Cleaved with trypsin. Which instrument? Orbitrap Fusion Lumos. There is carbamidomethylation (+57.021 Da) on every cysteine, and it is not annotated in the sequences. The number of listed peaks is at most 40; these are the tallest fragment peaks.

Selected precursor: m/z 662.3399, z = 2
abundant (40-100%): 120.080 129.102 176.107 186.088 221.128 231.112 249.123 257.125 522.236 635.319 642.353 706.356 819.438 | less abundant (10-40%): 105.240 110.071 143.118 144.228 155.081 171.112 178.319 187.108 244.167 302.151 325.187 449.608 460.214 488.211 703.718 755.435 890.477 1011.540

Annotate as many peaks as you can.
522.24 is y4, 635.32 is y5, 706.36 is y6, 819.44 is y7, 890.48 is y8, 249.12 is b2, 642.35 is y6-64, 231.11 is b2-18, 302.15 is b3-18, 488.21 is b5-17, 221.13 is a2, 186.09 is internal AN, 257.13 is internal ANA, 120.08 is imm(F)

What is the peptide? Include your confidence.
FTANALALAM[Oxidation]ER
Confidence in the match: 99%
Other possibilities: none found

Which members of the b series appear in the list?
b2.

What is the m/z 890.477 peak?
Assignment for m/z 890.477: y8, i.e. the last 8 residues (ALALAMER), charge 1+.